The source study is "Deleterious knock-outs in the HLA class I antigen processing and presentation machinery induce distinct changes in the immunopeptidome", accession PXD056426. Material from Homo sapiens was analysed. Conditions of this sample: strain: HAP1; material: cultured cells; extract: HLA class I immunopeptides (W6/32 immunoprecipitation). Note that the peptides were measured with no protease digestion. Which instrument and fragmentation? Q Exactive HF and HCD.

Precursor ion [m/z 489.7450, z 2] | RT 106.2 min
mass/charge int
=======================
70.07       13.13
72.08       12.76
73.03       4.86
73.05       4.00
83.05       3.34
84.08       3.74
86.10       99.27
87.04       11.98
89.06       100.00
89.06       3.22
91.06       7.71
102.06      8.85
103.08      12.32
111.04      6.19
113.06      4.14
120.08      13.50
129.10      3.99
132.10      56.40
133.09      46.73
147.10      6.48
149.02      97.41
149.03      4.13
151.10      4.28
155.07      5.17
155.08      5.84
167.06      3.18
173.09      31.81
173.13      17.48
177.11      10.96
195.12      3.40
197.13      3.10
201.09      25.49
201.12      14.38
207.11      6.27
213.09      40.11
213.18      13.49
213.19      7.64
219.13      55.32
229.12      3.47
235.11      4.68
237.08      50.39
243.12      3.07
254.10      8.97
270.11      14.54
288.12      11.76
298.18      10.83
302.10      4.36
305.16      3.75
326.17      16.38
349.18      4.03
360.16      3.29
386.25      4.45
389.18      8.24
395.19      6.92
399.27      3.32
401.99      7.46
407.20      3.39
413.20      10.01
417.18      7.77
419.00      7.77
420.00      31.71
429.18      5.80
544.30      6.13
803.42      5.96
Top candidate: AESFPDISL
Confidence: 0.99
Mods: none | Chemical formula: C44H67N9O16 | Taxon: Homo sapiens | Precursor neutral mass: 977.475 Da
Fragment matches: y1+ at 132.10 | y2+ at 219.13 | y5+ at 544.30 | b2+ at 201.09 | b3+ at 288.12 | y2-H2O+ at 201.12 | b3-H2O+ at 270.11 | b4-H2O+ at 417.18 | a2+ at 173.09 | PDI internal at 326.17 | FPD internal at 360.16 | PDIS internal at 413.20 | imm(P) at 70.07 | imm(L/I) at 86.10 | imm(E) at 102.06 | imm(F) at 120.08